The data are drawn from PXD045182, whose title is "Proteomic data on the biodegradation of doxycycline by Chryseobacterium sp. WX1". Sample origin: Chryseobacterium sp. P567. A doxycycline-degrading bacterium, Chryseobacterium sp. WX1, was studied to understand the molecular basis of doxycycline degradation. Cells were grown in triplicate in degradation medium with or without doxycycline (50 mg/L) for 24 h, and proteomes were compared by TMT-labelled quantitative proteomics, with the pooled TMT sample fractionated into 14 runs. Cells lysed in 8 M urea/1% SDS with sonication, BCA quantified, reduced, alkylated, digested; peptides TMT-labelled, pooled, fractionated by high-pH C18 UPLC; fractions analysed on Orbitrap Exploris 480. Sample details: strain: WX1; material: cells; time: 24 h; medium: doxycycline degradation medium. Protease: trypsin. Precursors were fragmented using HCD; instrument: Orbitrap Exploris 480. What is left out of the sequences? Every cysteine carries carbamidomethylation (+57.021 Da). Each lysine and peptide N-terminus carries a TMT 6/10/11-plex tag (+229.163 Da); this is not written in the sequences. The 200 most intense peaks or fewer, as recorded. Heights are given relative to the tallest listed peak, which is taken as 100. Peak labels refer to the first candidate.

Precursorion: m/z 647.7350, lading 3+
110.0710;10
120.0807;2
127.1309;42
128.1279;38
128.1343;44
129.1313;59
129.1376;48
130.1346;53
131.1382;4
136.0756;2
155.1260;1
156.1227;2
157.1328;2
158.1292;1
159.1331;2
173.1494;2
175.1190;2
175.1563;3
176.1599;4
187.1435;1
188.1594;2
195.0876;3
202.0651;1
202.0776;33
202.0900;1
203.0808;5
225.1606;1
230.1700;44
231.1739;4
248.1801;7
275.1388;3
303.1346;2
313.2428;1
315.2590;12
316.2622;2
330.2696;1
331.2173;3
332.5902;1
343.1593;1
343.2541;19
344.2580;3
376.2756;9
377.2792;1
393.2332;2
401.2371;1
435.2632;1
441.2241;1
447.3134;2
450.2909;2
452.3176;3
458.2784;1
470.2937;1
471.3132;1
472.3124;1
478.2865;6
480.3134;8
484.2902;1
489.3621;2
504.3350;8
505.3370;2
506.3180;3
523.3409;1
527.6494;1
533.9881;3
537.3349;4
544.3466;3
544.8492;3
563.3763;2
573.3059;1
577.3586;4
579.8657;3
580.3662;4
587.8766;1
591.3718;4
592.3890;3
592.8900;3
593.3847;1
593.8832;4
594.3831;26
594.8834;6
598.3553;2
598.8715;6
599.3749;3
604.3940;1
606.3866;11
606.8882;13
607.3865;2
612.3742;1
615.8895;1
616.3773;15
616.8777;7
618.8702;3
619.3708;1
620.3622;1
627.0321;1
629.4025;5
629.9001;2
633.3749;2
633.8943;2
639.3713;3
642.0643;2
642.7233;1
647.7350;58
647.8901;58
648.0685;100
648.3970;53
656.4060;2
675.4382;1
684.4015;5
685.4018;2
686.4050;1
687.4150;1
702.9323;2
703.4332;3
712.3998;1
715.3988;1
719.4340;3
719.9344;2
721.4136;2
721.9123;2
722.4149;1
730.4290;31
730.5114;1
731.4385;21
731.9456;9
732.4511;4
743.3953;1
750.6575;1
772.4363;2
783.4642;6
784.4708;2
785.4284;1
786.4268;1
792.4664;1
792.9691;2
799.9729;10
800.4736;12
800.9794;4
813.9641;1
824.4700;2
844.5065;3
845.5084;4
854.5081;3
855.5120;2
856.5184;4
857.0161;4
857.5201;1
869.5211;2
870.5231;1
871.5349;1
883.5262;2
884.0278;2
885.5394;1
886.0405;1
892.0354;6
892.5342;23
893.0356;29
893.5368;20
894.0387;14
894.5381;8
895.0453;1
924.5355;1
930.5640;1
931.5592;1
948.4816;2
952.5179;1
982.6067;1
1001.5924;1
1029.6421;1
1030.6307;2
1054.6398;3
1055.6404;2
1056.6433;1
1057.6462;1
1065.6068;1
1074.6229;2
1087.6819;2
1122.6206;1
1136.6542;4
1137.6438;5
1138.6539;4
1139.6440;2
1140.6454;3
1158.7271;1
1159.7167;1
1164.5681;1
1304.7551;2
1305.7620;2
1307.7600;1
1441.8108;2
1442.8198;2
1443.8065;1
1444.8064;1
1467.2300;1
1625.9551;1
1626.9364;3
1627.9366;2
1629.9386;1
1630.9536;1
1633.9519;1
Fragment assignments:
| m/z | ion |
|---|---|
| 110.07 | imm(H) |
| 120.08 | imm(F) |
| 127.13 | tag reporter |
| 128.13 | tag reporter |
| 128.13 | tag reporter |
| 129.13 | tag reporter |
| 129.14 | tag reporter |
| 130.13 | tag reporter |
| 131.14 | tag reporter |
| 230.17 | tag ion |
| 231.17 | tag ion isotope |
| 315.26 | a_1 |
| 316.26 | a_1 isotope |
| 343.25 | b_1 |
| 344.26 | b_1 isotope |
| 376.28 | y_1 |
| 377.28 | y_1 isotope |
| 441.22 | int. HGFV |
| 447.31 | y_2 |
| 452.32 | a_2 |
| 480.31 | b_2 |
| 504.34 | y_3 |
| 505.34 | y_3 isotope |
| 537.33 | b_3 |
| 544.35 | y_6++ |
| 544.85 | y_6++ isotope |
| 579.87 | y_7++ |
| 606.39 | b_7++ |
| 606.89 | b_7++ isotope |
| 607.39 | b_7++ 2nd isotope |
| 629.40 | y_8++ |
| 629.90 | y_8++ isotope |
| 633.37 | y_4 |
| 642.06 | parent-NH3+++ |
| 647.74 | parent+++ |
| 648.07 | parent+++ isotope |
| 648.40 | parent+++ 2nd isotope |
| 656.41 | a_4 |
| 675.44 | int. FVAK |
| 684.40 | b_4 |
| 685.40 | b_4 isotope |
| 686.41 | b_4 2nd isotope |
| 702.93 | y_9++ |
| 703.43 | y_9++ isotope |
| 719.43 | b_9++ |
| 719.93 | b_9++ isotope |
| 730.43 | y_5 |
| 731.44 | y_5 isotope |
| 783.46 | b_5 |
| 784.47 | b_5 isotope |
| 799.97 | y_11++ |
| 800.47 | y_11++ isotope |
| 800.98 | y_11++ 2nd isotope |
| 854.51 | b_6 |
| 855.51 | b_6 isotope |
| 1087.68 | y_6 |
| 1158.73 | y_7 |
Call: LHGFVAKPEGAK
Estimated probability: 99%
Mods: only the fixed ones; Calculated monoisotopic mass: 1940.1816 Da; Precursor error: +0.8 ppm; Share of listed intensity explained: 61%; Bonds covered: 11 of 11; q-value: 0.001; From protein: DNA mismatch repair protein MutL (mutL, A0A411DSD6); Location: 233-244; Precursor neutral mass: 1940.183 Da